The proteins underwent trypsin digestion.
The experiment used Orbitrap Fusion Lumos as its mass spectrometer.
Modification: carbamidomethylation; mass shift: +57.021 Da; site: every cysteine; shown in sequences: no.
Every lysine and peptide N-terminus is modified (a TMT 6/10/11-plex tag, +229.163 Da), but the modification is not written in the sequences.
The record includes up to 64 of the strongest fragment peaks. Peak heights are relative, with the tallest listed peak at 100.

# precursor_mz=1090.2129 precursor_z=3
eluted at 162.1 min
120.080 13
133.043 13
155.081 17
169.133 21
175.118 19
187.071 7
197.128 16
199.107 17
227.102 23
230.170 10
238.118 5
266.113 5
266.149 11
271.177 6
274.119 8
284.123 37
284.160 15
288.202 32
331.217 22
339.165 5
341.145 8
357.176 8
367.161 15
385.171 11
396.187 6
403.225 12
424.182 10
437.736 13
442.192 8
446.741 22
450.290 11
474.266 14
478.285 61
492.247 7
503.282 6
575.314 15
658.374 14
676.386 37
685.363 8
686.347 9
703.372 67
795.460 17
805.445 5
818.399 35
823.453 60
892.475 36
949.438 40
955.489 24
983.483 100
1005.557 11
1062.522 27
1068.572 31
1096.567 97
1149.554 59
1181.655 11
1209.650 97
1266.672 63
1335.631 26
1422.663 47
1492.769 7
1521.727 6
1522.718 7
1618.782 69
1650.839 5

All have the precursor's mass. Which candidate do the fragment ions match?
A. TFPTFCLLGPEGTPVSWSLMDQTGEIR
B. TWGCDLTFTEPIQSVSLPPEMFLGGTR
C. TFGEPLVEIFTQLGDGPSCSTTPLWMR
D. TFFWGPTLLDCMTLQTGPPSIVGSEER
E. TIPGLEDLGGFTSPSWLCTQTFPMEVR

A, which is TFPTFCLLGPEGTPVSWSLMDQTGEIR.

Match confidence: 99%
Peak labels: imm. F (120.080), imm. C(cam) (133.043), internal GP (155.081), internal PV-CO (169.133), y1 (175.118), internal EG (187.071), internal PV (197.128), internal PT (199.107), internal PE (227.102), whole tag (230.170), internal GPE-H2O (266.113), internal PVS-H2O (266.149), y2-NH3 (271.177), internal CL (274.119), internal GPE (284.123), internal PVS (284.160), y2 (288.202), b1 (331.217), internal GPEG (341.145), internal PEGT (385.171), a2 (450.290), y4 (474.266), b2 (478.285), y5 (575.314), b4-H2O (658.374), b4 (676.386), y6-H2O (685.363), y6-NH3 (686.347), y6 (703.372), a5 (795.460), b5-H2O (805.445), y7 (818.399), b5 (823.453), y8 (949.438), a6 (955.489), b6 (983.483), y9 (1062.522), a7 (1068.572), b7 (1096.567), y10 (1149.554), a8 (1181.655), b8 (1209.650), b9 (1266.672), y11 (1335.631), y12 (1422.663), b11 (1492.769), y13 (1521.727), y13 iso1 (1522.718), y14 (1618.782), b13 (1650.839)